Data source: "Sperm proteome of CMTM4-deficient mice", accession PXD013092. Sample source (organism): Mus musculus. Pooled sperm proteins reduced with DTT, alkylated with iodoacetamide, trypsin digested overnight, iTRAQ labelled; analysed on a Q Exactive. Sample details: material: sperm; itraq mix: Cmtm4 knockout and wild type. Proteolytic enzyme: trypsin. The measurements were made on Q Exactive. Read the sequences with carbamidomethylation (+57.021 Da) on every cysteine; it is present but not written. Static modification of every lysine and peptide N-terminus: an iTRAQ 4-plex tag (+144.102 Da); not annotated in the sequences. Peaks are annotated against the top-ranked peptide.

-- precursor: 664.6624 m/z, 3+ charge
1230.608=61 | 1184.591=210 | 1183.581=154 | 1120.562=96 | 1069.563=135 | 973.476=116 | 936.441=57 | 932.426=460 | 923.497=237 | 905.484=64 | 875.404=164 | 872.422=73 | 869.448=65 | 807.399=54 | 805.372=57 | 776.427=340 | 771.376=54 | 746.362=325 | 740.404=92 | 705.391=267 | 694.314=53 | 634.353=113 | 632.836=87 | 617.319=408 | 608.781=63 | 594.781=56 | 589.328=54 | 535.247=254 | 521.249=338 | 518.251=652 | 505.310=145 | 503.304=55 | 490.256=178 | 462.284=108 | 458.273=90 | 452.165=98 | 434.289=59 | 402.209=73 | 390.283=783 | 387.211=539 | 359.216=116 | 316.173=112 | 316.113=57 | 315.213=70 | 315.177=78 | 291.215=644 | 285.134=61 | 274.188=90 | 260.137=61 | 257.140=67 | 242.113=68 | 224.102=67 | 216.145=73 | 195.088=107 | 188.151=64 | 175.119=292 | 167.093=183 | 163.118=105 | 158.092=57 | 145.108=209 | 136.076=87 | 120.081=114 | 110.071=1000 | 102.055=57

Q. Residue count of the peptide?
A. It has 16 residues.

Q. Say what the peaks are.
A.
291.215: y1
390.283: y2
505.310: y3
634.353: y4
705.391: y5
776.427: y6
923.497: y7
316.173: b2
387.211: b3
518.251: b4
617.319: b5
746.362: b6
875.404: b7
932.426: b8
535.247: b9^2
608.781: b10^2
274.188: y1-NH3
905.484: y7-H2O
359.216: a3
490.256: a4
589.328: a5
167.093: int. GH-CO
195.088: int. GH
257.140: int. HF-CO
285.134: int. HF
316.113: int. EEG
102.055: Imm-E
110.071: Imm-H
120.081: Imm-F
145.108: cleaved tag

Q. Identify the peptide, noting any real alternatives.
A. GNAMVEEGHFAAEDVK (99%)

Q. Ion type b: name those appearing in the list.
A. b2, b3, b4, b5, b6, b7, b8, b9 and b10.

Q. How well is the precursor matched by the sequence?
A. That is an error of -0.4 ppm, since the calculated m/z is 664.6627.

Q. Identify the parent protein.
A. Spectrin alpha chain, non-erythrocytic 1 (Sptan1, P16546), residues 847 to 862.

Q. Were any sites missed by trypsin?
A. No site was missed.